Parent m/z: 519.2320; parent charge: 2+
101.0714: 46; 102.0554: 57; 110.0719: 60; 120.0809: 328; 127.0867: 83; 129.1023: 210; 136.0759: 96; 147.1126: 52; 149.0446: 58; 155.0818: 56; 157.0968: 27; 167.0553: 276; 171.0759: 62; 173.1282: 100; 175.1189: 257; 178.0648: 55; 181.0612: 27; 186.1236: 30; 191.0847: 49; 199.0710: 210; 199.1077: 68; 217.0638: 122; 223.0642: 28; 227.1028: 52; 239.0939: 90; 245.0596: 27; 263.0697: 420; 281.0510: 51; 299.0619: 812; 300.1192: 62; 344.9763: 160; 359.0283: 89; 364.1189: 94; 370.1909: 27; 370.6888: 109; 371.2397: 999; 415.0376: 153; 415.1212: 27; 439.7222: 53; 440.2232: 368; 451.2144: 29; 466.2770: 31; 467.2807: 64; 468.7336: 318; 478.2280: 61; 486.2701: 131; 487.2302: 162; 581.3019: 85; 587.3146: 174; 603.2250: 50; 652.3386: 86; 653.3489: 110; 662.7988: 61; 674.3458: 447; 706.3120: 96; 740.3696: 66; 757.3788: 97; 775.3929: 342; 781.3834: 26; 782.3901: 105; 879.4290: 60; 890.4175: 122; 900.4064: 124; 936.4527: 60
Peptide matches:
1) M(ox)DTSTDPVR (0.99)
Modified residues: oxidation on M1
Molecular formula: C40H68N12O18S
Intensity explained: 41%
Bond coverage: 7 of 8
Source protein: A-kinase anchor protein 3 (AKAP3, O75969)
Protein positions: 32-40
Observed mass: 1036.449 Da
Explained peaks: y3 (371.24), y6 (674.35), b2 (263.07), y7 (775.39), y1 (175.12), b2-64 (199.07), y5 (587.31), prec-64^2+ (487.23), y4 (486.27), y8 (890.42), y7-18 (757.38), b3 (364.12), b3-64 (300.12), b6-64 (603.23), b2-18 (245.06)

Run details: Organism: Homo sapiens. The sample: material: ejaculated spermatozoa. Digestion was done with trypsin. Spectra were acquired by HCD fragmentation.